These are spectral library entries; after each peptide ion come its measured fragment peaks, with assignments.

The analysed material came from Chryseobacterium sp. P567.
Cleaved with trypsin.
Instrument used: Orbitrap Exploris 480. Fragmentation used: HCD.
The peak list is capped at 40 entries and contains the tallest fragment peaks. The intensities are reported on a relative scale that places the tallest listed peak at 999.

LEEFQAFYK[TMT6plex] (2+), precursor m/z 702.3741
110.071;14
120.081;53 imm. F
136.076;15 imm. Y
157.133;13
165.102;10
202.078;26
215.139;57 a_2
230.170;117 intact tag
231.112;19
243.134;79 b_2
249.123;13
259.092;15
259.108;15
276.134;29
315.259;29
343.254;61
347.171;13 FQA internal
359.213;14
372.177;35 b_3
376.276;99 y_1
387.167;16
473.329;24
474.294;35
490.254;57
491.317;15
517.337;39
539.339;98 y_2
575.342;23
588.353;17
589.321;999
603.337;89
674.411;66
686.408;102 y_3
757.444;102 y_4
868.477;22 y_5-NH3
885.502;32 y_5
1032.570;16 y_6
Conf.: very high, 99%

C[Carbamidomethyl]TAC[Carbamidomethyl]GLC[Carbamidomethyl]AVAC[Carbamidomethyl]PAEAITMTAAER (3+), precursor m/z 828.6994
133.043;669 a_1
141.102;251 PA-CO internal
169.097;382 PA internal
175.119;346 y_1
202.078;292
230.170;518
232.075;171 AC[Carbamidomethyl] internal
258.090;148 C[Carbamidomethyl]P internal
298.140;461 PAE internal
329.128;180 AC[Carbamidomethyl]P internal
331.144;206 C[Carbamidomethyl]GL internal
343.254;212
366.644;162
369.177;352 PAEA internal
376.276;383
402.158;153
412.148;152
442.323;146
447.667;172
489.360;148
547.284;208 y_5
663.259;180 b_6
678.324;332 y_6
683.389;206
716.487;169
729.397;281
779.371;987 y_7
819.868;231
821.002;153
823.287;151 b_7
892.454;543 y_8
894.326;349 b_8
902.551;157
942.546;183
963.491;573 y_9
1092.535;461 y_10
1163.573;217 y_11
1260.625;999 y_12
1315.777;165
1420.659;155 y_13
Conf.: very high, 99%

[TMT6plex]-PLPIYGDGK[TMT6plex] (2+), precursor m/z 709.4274
110.071;253
113.115;340
116.070;131
158.092;145
173.149;63
186.087;77
198.076;166
202.077;165
216.154;103
230.170;999 intact tag
297.144;111
327.223;53 b_1
329.239;60
376.276;225 y_1
386.260;91
412.312;438 a_2
433.297;651 y_2
440.307;693 b_2
444.265;131
455.318;57
489.360;73
548.324;68 y_3
572.323;63
605.345;202 y_4
622.448;83 a_4
650.443;148 b_4
669.450;88
733.447;56
768.407;304 y_5
813.505;65 b_5
881.494;65 y_6
978.544;986 y_7
985.554;236 b_7
1091.632;75 y_8
1188.682;167
1259.721;176
1260.720;408
1262.732;208
1263.733;293
1277.779;91
Conf.: very high, 99%